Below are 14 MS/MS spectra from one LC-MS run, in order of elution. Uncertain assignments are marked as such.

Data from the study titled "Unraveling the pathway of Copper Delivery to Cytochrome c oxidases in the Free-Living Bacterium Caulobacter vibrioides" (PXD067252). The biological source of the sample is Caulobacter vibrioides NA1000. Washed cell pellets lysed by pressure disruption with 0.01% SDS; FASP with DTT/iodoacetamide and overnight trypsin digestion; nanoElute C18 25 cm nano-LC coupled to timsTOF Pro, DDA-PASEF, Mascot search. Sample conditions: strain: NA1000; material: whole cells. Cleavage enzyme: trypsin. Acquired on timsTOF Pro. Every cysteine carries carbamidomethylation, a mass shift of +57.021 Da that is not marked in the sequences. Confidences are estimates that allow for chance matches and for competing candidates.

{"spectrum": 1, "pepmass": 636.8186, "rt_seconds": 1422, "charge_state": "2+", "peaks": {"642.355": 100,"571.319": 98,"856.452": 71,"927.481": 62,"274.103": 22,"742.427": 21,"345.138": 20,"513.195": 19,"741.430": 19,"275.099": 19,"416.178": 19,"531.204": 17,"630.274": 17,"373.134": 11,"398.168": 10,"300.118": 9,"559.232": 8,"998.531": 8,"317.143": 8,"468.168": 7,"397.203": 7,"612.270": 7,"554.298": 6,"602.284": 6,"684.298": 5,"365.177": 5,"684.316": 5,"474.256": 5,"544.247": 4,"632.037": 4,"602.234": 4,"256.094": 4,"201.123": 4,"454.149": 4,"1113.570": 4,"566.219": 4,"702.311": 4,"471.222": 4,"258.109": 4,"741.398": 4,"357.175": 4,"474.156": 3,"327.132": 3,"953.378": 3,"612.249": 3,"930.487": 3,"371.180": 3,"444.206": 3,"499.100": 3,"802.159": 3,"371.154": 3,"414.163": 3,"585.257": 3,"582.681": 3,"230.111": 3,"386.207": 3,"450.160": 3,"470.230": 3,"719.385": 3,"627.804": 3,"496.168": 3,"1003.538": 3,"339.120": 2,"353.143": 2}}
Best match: SADAADVAPAVER picked at isotope +1
Reliability: 0.90
Elemental formula: C52H86N16O21 | Neutral mass: 1271.623 Da (M+1 peak)
Annotation: 571.32 is y5+, 642.36 is y6+, 741.43 is y7+, 856.45 is y8+, 927.48 is y9+, 998.53 is y10+, 274.10 is b3+, 345.14 is b4+, 416.18 is b5+, 531.20 is b6+, 630.27 is b7+, 386.21 is y3-NH3+, 554.30 is y5-NH3+, 256.09 is b3-H2O+, 327.13 is b4-H2O+, 398.17 is b5-H2O+, 513.20 is b6-H2O+, 612.27 is b7-H2O+, 317.14 is a4+, 627.80 is precursor-NH3++, 258.11 is int ADA, 357.18 is int AADV, 373.13 is int DAAD, 742.43 is y7+ iso1

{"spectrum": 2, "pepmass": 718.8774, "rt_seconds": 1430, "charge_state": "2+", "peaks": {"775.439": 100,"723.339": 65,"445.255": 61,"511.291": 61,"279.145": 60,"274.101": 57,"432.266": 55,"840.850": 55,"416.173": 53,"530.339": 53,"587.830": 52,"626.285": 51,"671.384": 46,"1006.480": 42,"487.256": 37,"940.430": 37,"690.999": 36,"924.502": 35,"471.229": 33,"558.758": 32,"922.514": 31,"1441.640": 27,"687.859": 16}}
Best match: ASGEAVFSTGVAKGR
Reliability: 0.90
Elemental formula: C61H101N19O21 | Precursor mass error: -1.2 ppm | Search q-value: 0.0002 | Taxon: Caulobacter vibrioides | Neutral mass: 1435.740 Da
Annotation: 530.34 is y5+, 775.44 is y8+, 922.51 is y9+, 511.29 is y10++, 416.17 is b5+, 1006.48 is b11+, 671.38 is y7-NH3+, 274.10 is int SGE

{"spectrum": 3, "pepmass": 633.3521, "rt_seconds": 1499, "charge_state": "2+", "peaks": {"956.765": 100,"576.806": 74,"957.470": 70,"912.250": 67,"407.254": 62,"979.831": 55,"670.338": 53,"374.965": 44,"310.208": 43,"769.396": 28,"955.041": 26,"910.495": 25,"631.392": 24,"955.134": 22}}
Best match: IQALAVAETGHR
Reliability: 0.90
Elemental formula: C54H92N18O17 | Precursor mass error: +0.7 ppm | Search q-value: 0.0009 | Taxon: Caulobacter vibrioides | Neutral mass: 1264.690 Da
Annotation: 670.34 is y6+, 769.40 is y7+, 576.81 is y11++

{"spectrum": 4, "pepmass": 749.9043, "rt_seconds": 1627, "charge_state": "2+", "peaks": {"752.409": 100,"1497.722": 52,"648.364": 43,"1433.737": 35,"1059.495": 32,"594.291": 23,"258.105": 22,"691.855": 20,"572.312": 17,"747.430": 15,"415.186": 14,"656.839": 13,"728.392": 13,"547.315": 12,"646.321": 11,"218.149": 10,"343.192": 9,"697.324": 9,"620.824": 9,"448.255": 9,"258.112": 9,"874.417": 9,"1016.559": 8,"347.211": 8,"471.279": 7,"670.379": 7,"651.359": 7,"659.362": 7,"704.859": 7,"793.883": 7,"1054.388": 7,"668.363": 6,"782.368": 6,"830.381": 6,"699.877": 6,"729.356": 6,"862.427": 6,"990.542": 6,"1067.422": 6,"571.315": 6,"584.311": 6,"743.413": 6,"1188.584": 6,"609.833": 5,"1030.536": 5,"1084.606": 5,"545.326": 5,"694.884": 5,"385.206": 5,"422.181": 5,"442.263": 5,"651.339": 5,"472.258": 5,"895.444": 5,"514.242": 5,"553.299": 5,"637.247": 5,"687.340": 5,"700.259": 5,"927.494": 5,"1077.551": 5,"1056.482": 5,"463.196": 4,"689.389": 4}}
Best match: VVIKGEWDTPAQR
Reliability: 0.90
Elemental formula: C67H107N19O20 | Precursor mass error: +0.0 ppm | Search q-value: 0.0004 | Taxon: Caulobacter vibrioides | Neutral mass: 1497.794 Da
Annotation: 572.31 is y5+, 687.34 is y6+, 1059.50 is y9+, 594.29 is y10++, 927.49 is b8+, 691.86 is y12-NH3++

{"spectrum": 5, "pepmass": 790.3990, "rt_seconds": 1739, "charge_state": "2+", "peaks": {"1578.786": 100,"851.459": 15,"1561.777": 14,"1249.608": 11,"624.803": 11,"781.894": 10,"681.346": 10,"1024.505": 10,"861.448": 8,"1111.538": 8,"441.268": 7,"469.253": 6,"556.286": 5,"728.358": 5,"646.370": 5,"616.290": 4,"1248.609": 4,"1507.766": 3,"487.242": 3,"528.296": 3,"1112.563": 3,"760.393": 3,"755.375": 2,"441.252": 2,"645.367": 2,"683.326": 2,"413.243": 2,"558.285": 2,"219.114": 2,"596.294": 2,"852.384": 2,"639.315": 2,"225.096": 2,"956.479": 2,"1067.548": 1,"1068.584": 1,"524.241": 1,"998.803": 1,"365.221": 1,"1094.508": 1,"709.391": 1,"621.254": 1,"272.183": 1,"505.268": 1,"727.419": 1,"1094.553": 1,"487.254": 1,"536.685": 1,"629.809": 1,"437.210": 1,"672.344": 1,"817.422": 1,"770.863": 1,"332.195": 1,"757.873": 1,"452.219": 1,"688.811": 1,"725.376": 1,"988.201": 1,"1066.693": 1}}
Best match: AFLHSYTDNATAIR
Reliability: 0.99
Elemental formula: C70H106N20O22 | Precursor mass error: +2.8 ppm | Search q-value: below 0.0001 | Taxon: Caulobacter vibrioides | Neutral mass: 1578.783 Da
Annotation: 645.37 is y6+, 760.39 is y7+, 861.45 is y8+, 1024.51 is y9+, 1111.54 is y10+, 1248.61 is y11+, 624.80 is y11++, 681.35 is y12++, 219.11 is b2+, 332.20 is b3+, 469.25 is b4+, 556.29 is b5+, 1094.51 is y10-NH3+, 616.29 is y11-NH3++, 672.34 is y12-H2O++, 528.30 is a5+, 781.89 is precursor-NH3++
Another precursor seems to contribute: VIVEAGSAPPVAPEGGK, charge 2, m/z 789.43; its peaks: 441.27 is b4+, 487.25 is y5+, 558.29 is y6+, 851.46 is y9+

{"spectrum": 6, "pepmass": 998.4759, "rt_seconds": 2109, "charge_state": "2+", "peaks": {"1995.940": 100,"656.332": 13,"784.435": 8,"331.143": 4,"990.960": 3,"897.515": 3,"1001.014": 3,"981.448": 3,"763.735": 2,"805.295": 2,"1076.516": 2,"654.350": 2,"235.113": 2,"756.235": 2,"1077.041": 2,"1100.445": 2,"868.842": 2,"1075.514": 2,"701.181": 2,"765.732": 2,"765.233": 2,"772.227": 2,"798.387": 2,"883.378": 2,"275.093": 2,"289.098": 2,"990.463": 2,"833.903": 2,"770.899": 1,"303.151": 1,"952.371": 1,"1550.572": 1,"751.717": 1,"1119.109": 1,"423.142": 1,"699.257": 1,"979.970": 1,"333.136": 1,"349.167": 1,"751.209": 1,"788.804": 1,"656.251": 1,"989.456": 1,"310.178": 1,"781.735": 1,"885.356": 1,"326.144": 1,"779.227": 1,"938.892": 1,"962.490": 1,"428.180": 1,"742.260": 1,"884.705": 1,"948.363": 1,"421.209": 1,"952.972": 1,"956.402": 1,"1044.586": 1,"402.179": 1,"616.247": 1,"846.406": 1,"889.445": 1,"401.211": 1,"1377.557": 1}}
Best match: AMQAGACDFFIKPASPER
Reliability: 0.90
Elemental formula: C87H134N24O26S2 | Precursor mass error: +1.5 ppm | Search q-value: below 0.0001 | Taxon: Caulobacter vibrioides | Neutral mass: 1994.937 Da
Annotation: 401.21 is y3+, 656.33 is y6+, 784.44 is y7+, 897.52 is y8+, 1044.59 is y9+, 331.14 is b3+, 402.18 is b4+, 805.30 is b8+, 952.37 is b9+, 798.39 is b15++, 303.15 is a3+, 989.46 is precursor-H2O++, 1995.94 is precursor+

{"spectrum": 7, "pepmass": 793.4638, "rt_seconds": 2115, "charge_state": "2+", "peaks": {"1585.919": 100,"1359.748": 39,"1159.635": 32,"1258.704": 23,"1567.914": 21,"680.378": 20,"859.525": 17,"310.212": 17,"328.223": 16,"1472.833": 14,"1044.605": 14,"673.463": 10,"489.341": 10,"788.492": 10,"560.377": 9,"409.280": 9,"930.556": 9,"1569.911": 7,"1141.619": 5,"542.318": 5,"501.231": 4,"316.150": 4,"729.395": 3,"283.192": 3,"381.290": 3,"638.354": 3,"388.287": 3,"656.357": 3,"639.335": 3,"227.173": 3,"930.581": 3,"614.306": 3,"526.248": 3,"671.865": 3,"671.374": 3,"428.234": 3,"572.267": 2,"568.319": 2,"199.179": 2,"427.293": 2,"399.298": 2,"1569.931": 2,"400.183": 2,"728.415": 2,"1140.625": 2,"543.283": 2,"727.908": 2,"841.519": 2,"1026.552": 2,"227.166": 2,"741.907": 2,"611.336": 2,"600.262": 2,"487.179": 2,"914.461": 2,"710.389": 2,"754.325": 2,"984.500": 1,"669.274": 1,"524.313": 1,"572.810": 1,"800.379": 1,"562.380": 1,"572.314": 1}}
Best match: ILTVDNAADLATLKK
Reliability: 0.99
Elemental formula: C70H124N18O23 | Precursor mass error: +2.8 ppm | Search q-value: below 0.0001 | Taxon: Caulobacter vibrioides | Neutral mass: 1584.913 Da
Annotation: 388.29 is y3+, 489.34 is y4+, 560.38 is y5+, 673.46 is y6+, 788.49 is y7+, 859.53 is y8+, 930.56 is y9+, 1044.61 is y10+, 1159.64 is y11+, 1258.70 is y12+, 1359.75 is y13+, 680.38 is y13++, 1472.83 is y14+, 227.17 is b2+, 328.22 is b3+, 427.29 is b4+, 542.32 is b5+, 656.36 is b6+, 1026.55 is b10+, 841.52 is y8-H2O+, 1141.62 is y11-H2O+, 671.37 is y13-H2O++, 671.87 is y13-NH3++, 727.91 is y14-H2O++, 728.42 is y14-NH3++, 310.21 is b3-H2O+, 409.28 is b4-H2O+, 524.31 is b5-H2O+, 638.35 is b6-H2O+, 639.34 is b6-NH3+, 199.18 is a2+, 399.30 is a4+, 1585.92 is precursor+, 316.15 is int TVD, 400.18 is int VDNA

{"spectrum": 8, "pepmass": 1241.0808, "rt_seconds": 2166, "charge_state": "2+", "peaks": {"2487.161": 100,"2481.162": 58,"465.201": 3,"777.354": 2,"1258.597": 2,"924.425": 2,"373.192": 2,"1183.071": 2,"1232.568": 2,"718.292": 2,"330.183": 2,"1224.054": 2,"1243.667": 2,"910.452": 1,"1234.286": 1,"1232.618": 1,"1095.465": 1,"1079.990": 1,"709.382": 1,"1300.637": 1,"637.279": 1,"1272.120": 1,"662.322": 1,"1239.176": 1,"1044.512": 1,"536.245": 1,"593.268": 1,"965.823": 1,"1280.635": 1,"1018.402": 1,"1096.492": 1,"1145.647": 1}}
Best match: WSVYTETGGNSPQQAVNVVCER
Reliability: 0.60
Neutral mass: 2480.147 Da
Annotation: 662.32 is y5+, 536.25 is b4+, 1095.47 is b10+, 1232.57 is precursor-NH3++

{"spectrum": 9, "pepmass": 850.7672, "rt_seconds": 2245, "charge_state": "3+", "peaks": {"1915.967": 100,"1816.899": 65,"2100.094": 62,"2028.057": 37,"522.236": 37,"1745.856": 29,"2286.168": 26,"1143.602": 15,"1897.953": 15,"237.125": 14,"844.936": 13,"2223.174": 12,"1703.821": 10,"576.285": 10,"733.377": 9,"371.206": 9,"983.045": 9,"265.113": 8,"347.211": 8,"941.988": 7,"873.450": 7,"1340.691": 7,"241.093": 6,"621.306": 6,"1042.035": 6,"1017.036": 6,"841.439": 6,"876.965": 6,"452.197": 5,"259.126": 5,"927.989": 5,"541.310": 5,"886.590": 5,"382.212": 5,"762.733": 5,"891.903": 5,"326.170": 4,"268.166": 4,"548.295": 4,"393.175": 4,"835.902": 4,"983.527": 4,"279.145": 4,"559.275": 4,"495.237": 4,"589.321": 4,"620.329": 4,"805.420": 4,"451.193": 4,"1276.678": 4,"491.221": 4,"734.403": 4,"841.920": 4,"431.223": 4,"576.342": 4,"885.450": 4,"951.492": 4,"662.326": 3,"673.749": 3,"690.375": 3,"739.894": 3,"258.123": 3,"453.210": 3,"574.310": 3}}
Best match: TYWAIVAGNPHPTEGVM(ox)ELHLAK
Reliability: 0.90
Elemental formula: C116H176N30O33S | Precursor mass error: +2.4 ppm | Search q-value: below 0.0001 | Taxon: Caulobacter vibrioides | Neutral mass: 2549.280 Da
Annotation: 1340.69 is y12+, 844.94 is y15++, 1745.86 is y16+, 873.45 is y16++, 1816.90 is y17+, 1915.97 is y18+, 2100.09 is y20+, 2286.17 is y21+, 1143.60 is y21++, 762.73 is y21+++, 451.19 is b3+, 522.24 is b4+, 805.42 is b7+, 662.33 is y12-NH3++, 841.44 is y16-CH4SO++, 1897.95 is y18-H2O+, 1042.04 is y20-NH3++, 237.13 is a2+, 258.12 is int WA, 371.21 is int WAI

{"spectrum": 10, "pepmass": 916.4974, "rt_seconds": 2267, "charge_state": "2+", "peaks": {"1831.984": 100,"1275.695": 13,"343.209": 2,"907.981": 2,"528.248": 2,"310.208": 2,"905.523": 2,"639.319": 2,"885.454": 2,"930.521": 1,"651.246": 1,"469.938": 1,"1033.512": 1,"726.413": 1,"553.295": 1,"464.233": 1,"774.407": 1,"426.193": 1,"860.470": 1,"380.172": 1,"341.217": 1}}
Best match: LGVATDTGAVGFMIRPAR
Reliability: 0.60
Neutral mass: 1830.980 Da
Annotation: 343.21 is y3+, 1275.70 is y12+, 341.22 is b4+, 885.45 is b10+, 726.41 is y6-NH3+, 907.98 is precursor-NH3++, 1831.98 is precursor+

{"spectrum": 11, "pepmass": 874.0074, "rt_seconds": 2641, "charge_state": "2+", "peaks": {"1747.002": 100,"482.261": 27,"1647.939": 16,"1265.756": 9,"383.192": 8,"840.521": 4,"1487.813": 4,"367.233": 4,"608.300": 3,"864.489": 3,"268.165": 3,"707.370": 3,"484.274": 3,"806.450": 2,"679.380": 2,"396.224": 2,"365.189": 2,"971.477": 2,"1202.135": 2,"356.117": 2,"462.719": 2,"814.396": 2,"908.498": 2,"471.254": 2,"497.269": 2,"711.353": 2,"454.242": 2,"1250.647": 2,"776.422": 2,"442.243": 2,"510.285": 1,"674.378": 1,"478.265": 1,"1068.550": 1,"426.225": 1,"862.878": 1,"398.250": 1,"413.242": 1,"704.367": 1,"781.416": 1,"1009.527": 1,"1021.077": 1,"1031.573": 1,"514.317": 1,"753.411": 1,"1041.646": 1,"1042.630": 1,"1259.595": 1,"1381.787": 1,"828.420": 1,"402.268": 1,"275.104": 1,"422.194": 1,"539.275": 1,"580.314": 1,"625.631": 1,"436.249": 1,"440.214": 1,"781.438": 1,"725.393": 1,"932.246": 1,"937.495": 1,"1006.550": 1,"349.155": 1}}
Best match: VPAVDPGAVTPELVAALK
Reliability: 0.99
Elemental formula: C80H135N19O24 | Precursor mass error: +4.3 ppm | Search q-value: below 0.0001 | Taxon: Caulobacter vibrioides | Neutral mass: 1746.000 Da
Annotation: 402.27 is y4+, 840.52 is y8+, 1265.76 is y13+, 1647.94 is y17+, 268.17 is b3+, 367.23 is b4+, 482.26 is b5+, 707.37 is b8+, 806.45 is b9+, 1487.81 is b16+, 679.38 is a8+, 1747.00 is precursor+, 383.19 is int PAVD, 413.24 is int ELVA

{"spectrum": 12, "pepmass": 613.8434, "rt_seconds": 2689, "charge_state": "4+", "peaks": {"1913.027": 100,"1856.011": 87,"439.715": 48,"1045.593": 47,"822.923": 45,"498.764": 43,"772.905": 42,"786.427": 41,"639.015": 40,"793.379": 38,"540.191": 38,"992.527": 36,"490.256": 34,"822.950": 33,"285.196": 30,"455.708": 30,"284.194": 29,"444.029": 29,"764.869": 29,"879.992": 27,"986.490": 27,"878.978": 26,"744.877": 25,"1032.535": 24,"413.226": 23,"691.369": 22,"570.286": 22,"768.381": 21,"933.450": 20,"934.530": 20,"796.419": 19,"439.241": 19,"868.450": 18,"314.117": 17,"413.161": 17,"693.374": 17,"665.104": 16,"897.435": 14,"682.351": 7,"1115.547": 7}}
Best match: VIAANAGVLVSEVIHVHERPEGR
Reliability: 0.90
Elemental formula: C107H178N34O32 | Precursor mass error: +4.0 ppm | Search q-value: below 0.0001 | Taxon: Caulobacter vibrioides | Neutral mass: 2451.344 Da
Annotation: 490.26 is y8++, 772.91 is y13++, 878.98 is y15++, 1856.01 is y16+, 1913.03 is y17+, 992.53 is y18++, 284.19 is b3+

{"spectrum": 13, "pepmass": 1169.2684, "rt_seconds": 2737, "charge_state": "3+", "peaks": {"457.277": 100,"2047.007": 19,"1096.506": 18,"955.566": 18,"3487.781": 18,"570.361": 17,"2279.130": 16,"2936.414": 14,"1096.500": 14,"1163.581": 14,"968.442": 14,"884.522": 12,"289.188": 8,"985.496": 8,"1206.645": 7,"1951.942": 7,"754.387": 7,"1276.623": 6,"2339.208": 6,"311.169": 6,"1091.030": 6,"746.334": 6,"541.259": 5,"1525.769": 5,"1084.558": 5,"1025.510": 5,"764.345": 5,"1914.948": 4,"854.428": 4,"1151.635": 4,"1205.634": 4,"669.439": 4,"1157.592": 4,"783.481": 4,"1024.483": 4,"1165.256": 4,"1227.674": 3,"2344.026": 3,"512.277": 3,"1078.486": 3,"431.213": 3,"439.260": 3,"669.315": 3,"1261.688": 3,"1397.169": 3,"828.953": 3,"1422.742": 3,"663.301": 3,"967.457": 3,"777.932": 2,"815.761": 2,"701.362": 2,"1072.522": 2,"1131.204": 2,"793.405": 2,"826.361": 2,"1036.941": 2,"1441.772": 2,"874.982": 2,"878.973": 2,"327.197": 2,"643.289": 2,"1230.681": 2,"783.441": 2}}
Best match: VLDDGYTGFQPSNLEITTIDVGNTATNVIPAAAK
Reliability: 0.90
Elemental formula: C154H245N39O54 | Precursor mass error: +6.0 ppm | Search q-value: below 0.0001 | Taxon: Caulobacter vibrioides | Neutral mass: 3504.783 Da
Annotation: 289.19 is y3+, 457.28 is y5+, 570.36 is y6+, 669.44 is y7+, 783.48 is y8+, 884.52 is y9+, 955.57 is y10+, 1227.67 is y13+, 1441.77 is y15+, 777.93 is y16++, 878.97 is y18++, 1205.63 is y24++, 663.30 is b6+, 764.35 is b7+, 968.44 is b9+, 1096.50 is b10+, 1951.94 is b18+, 2279.13 is b21+, 2936.41 is b28+, 746.33 is b7-H2O+, 1078.49 is b10-H2O+, 2047.01 is b19-H2O+, 1163.58 is precursor-NH3+++, 431.21 is int TTID

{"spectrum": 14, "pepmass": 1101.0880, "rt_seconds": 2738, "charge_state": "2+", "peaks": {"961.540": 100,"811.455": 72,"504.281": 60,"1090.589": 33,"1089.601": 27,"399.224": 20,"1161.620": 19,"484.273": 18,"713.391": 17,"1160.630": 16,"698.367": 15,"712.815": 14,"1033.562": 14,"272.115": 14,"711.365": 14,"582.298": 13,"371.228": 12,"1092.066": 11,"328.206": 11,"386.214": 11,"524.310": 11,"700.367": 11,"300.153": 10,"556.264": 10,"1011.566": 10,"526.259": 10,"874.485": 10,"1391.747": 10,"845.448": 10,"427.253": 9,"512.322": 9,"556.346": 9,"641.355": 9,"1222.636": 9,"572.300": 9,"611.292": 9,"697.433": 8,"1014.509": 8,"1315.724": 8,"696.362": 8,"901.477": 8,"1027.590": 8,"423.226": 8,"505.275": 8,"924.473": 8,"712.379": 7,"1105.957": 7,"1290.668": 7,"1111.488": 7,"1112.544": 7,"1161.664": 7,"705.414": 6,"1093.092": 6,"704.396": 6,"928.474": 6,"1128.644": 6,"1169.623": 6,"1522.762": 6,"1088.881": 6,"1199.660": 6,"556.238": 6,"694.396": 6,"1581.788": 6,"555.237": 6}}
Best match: LDAVLEAVTEAGASGLTVTEVR
Reliability: 0.99
Elemental formula: C94H161N25O35 | Precursor mass error: +1.3 ppm | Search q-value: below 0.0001 | Taxon: Caulobacter vibrioides | Neutral mass: 2200.161 Da
Annotation: 504.28 is y4+, 704.40 is y6+, 874.49 is y8+, 961.54 is y9+, 1089.60 is y11+, 1160.63 is y12+, 845.45 is y17++, 300.15 is b3+, 399.22 is b4+, 641.36 is b6+, 712.38 is b7+, 811.46 is b8+, 1169.62 is b12+, 572.30 is y12-NH3++, 1222.64 is b13-H2O+, 371.23 is a4+, 1092.07 is precursor-H2O++